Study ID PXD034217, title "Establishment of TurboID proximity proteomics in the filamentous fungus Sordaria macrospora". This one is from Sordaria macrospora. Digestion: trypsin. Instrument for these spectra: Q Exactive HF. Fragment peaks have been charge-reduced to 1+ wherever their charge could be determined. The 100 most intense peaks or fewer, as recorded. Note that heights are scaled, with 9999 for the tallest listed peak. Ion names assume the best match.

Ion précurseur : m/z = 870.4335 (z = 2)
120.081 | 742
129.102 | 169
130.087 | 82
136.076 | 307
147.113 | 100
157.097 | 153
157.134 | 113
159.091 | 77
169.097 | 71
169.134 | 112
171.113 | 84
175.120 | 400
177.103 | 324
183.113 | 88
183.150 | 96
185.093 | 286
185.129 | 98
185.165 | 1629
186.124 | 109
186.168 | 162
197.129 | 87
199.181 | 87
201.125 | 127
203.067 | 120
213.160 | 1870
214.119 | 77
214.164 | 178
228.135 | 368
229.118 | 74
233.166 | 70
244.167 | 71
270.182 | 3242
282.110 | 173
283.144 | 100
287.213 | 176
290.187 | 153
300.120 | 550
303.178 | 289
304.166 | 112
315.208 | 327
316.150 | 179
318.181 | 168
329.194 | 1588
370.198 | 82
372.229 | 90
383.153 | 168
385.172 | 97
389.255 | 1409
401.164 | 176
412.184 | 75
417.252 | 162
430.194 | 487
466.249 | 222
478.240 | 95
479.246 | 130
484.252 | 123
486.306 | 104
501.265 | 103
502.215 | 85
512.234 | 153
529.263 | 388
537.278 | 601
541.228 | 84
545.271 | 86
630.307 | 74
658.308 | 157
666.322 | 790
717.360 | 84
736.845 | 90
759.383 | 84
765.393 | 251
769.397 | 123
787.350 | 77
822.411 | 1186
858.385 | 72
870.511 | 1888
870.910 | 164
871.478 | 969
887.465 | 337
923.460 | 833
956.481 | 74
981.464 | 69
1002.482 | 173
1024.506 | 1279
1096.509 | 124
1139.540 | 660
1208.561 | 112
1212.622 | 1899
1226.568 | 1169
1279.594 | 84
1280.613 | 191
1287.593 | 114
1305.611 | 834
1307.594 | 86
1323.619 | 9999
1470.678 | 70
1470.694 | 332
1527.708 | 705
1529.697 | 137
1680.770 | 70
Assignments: 1323.619 -> y13 | 270.182 -> b3 | 213.160 -> b2 | 185.165 -> a2 | 389.255 -> a4 | 1024.506 -> y10 | 822.411 -> y8 | 1226.568 -> y12 | 1305.611 -> y13-H2O | 923.460 -> y9 | 666.322 -> y6 | 120.081 -> F immonium | 1527.708 -> y15 | 1139.540 -> y11 | 537.278 -> y5 | 300.120 -> internal-PSD | 175.120 -> y1 | 1470.694 -> y14 | 136.076 -> Y immonium | 303.178 -> y3 | 185.093 -> internal-PS | 765.393 -> y7 | 214.164 -> b2 M+1 | 401.164 -> internal-PSDT | 282.110 -> internal-PSD-H2O | 129.102 -> internal-GV-CO | 318.181 -> internal-LGF | 186.168 -> a2 M+1 | 417.252 -> b4 | 157.097 -> internal-GV | 201.125 -> internal-VE-CO | 203.067 -> internal-SD | 1208.561 -> y12-H2O | 502.215 -> internal-PSDTT | 171.113 -> internal-LG | 229.118 -> internal-VE
Sequences that fit:
* VLGFPSDTTGVEAYGAR | 99%
Elemental formula: C77H118N20O26 | Matched intensity: 69% | Bond coverage: 13 of 16 | Taxon: Sordaria macrospora | Precursor neutral mass: 1738.852 Da